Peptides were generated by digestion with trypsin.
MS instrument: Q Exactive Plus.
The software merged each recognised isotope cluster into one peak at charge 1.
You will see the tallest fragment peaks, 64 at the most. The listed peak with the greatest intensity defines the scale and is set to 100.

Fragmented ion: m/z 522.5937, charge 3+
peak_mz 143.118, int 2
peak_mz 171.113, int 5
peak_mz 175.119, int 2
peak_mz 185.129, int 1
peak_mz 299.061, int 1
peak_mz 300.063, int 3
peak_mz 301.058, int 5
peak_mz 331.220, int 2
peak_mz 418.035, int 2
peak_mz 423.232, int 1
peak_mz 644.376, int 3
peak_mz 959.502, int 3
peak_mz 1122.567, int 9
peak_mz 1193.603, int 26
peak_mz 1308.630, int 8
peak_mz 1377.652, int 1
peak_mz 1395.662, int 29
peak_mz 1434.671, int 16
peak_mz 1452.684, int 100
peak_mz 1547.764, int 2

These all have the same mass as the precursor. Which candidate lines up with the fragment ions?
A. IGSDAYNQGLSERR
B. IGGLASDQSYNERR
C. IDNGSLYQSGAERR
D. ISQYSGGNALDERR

Pick A, IGSDAYNQGLSERR.

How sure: 0.99
Ions assigned: 143.12 a2, 171.11 b2, 175.12 y1, 331.22 y2, 423.23 y7(2+), 959.50 y8, 1122.57 y9, 1193.60 y10, 1308.63 y11, 1377.65 y12-H2O, 1395.66 y12, 1434.67 y13-H2O, 1452.68 y13